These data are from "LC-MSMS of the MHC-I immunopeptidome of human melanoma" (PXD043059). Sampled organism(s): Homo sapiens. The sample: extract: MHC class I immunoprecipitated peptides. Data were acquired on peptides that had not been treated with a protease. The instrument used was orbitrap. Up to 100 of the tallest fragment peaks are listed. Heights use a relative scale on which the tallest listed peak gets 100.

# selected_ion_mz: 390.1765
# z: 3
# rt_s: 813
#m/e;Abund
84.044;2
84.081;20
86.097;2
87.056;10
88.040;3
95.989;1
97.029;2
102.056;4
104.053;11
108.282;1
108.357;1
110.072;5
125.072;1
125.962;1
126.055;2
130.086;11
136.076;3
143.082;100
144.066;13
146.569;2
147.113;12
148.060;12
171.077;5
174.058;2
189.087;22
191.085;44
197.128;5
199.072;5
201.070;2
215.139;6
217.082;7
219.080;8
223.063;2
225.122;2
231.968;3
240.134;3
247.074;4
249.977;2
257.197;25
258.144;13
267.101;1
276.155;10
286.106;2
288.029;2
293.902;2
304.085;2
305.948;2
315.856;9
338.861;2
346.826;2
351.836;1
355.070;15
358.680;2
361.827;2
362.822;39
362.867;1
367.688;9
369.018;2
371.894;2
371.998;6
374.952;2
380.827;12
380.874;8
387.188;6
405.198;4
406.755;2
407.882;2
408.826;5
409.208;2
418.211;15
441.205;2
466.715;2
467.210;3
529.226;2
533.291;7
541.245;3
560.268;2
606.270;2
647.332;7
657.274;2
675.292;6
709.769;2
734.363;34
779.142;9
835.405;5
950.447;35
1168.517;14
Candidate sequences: {"SMDTSNKEEK": 0.99}
Modified residues: none | Chemical formula: C45H77N13O21S | Theoretical neutral mass: 1167.5078 Da | Mass error: -0.1 ppm | Bond coverage: 9 of 9 | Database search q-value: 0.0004 | Taxon: Homo sapiens | Order not shown by the fragments: none
Matched peaks:
- 147.113: y1
- 276.155: y2
- 405.198: y3
- 533.291: y4
- 647.332: y5
- 734.363: y6
- 367.688: y6(2+)
- 835.405: y7
- 418.211: y7(2+)
- 950.447: y8
- 541.245: y9(2+)
- 219.080: b2
- 130.086: y1-NH3
- 258.144: y2-H2O
- 387.188: y3-H2O
- 358.680: y6-H2O(2+)
- 409.208: y7-H2O(2+)
- 466.715: y8-H2O(2+)
- 467.210: y8-NH3(2+)
- 201.070: b2-H2O
- 191.085: a2
- 1168.517: parent
- 84.044: imm E-H2O
- 84.081: imm K-NH3
- 87.056: imm N
- 88.040: imm D
- 102.056: imm E
- 104.053: imm M